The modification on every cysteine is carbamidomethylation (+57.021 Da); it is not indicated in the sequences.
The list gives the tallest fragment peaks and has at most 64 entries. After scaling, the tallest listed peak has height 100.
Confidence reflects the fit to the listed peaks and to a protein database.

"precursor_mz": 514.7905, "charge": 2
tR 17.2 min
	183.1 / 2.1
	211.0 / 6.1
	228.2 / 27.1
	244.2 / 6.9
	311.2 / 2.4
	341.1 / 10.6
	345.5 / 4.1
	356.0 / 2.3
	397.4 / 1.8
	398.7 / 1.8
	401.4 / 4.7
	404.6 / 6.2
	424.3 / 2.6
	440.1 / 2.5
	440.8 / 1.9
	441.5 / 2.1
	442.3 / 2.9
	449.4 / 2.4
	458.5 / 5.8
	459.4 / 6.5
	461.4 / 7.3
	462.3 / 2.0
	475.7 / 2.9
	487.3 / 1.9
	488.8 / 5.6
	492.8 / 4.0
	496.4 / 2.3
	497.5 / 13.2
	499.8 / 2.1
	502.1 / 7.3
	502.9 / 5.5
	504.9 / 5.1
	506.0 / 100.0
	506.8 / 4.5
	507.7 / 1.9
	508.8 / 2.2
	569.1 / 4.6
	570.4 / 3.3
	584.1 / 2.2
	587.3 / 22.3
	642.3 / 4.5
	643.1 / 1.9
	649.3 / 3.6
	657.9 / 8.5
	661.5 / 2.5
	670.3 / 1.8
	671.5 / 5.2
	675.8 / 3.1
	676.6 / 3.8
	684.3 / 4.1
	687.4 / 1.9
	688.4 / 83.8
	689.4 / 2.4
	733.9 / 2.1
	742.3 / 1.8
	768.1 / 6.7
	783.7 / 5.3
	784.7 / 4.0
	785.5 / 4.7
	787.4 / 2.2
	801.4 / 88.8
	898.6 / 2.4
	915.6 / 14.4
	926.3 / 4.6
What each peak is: y2 +PK 244.2; y4 +NT 459.4; y5 +Q 587.3; y6 +T 688.4; y7 +I 801.4; y8 +N 915.6; b2 +IN 228.2; b3 +I 341.1; b5 +TQ 570.4; b6 +N 684.3; b7 +T 785.5; b4-H2O 424.3; p-H2O^2 506.0; y6 iso1 689.4
Top hit: INITQNTPK
Posterior probability: 0.99
Alternatives: n/a
Mods: none
Theoretical neutral mass: 1027.5662 Da
Error: +0.2 ppm
Matched intensity: 67%
Bond coverage: 7 of 8
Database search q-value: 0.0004
Source protein: Acetate CoA-transferase YdiF (ydiF, A0A136WE04)
Location: 394-402
Organism: Anaerotignum neopropionicum
Order not shown by the fragments: P8-K9

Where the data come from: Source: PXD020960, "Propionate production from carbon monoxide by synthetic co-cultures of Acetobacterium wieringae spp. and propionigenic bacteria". The study covers Acetobacterium wieringae and Anaerotignum neopropionicum DSM 3847. Sample details: strain: Acetobacterium wieringae strain JM + Anaerotignum neopropionicum DSM 3847; material: cell pellet; treatment: carbon monoxide with 20 mM acetate; medium: basal medium with 1 mM formate, 0.1 g/L yeast extract, 20 mM acetate, CO/N2/CO2 (50:30:20) headspace; time: day 15; extract: SDS lysate, in-gel trypsin digest; fraction: gel slice 2. The digestion used trypsin. Fragmentation was carried out by CID, with LTQ Orbitrap as the instrument. Expect fragment mass errors of up to 0.5 m/z.